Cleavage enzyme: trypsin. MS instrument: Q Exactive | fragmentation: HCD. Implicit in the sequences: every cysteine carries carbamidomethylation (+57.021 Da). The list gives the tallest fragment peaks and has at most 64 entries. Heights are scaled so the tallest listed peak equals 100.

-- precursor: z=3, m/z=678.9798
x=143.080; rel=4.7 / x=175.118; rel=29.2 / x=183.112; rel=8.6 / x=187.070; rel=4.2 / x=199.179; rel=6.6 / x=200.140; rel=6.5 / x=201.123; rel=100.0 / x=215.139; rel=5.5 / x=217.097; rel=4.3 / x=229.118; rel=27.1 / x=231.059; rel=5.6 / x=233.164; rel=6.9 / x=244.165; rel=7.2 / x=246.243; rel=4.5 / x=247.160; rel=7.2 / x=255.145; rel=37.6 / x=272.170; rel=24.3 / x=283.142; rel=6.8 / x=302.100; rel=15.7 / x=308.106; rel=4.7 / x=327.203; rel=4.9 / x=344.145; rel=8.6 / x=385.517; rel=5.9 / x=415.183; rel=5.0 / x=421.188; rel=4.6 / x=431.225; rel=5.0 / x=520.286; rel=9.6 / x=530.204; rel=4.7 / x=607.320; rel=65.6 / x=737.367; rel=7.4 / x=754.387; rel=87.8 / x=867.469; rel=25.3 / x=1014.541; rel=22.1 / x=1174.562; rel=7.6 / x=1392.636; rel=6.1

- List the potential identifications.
  #1 DLDDALSMCFLFSTFPR (secure)

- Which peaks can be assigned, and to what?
  y1 (175.118), DA internal (187.070), a2 (201.123), b2 (229.118), DD internal (231.059), y2-NH3 (255.145), y2 (272.170), DDA internal (302.100), CF internal (308.106), b3 (344.145), LDDA internal (415.183), CFL internal (421.188), y4 (520.286), b5 (530.204), y5 (607.320), y6-NH3 (737.367), y6 (754.387), y7 (867.469), y8 (1014.541), y9 (1174.562), y11 (1392.636)

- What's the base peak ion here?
  That peak, m/z 201.123, is a2: the first 2 residues (DL), charge 1+, minus CO.

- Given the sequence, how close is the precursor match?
  With a calculated m/z of 678.9815, the error comes to -2.5 ppm.